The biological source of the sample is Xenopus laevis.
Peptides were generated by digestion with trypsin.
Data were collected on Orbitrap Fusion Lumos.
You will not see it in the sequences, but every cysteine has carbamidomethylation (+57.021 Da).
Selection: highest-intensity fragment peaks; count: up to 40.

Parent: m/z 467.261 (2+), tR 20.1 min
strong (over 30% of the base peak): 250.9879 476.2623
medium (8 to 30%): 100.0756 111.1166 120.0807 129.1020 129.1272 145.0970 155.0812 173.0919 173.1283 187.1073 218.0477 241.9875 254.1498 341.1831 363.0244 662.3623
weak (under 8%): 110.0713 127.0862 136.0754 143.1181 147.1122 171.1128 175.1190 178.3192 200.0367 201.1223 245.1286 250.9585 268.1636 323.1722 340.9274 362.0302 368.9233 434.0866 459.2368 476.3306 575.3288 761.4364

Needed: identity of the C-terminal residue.
Arginine, R.

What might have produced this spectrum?
ATVSVPFGR (0.99)

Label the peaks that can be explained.
120.08 immonium F; 145.10 a2; 155.08 b2-H2O; 173.09 b2; 175.12 y1; 254.15 b3-H2O; 323.17 y6-NH3²⁺; 341.18 b4-H2O; 459.24 y4-NH3; 476.26 y4; 575.33 y5; 662.36 y6; 761.44 y7

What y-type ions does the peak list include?
y1, y4, y5, y6 and y7.

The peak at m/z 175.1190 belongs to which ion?
The ion at m/z 175.1190 is y1, corresponding to the last residue (R), charge 1+.

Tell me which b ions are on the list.
b2.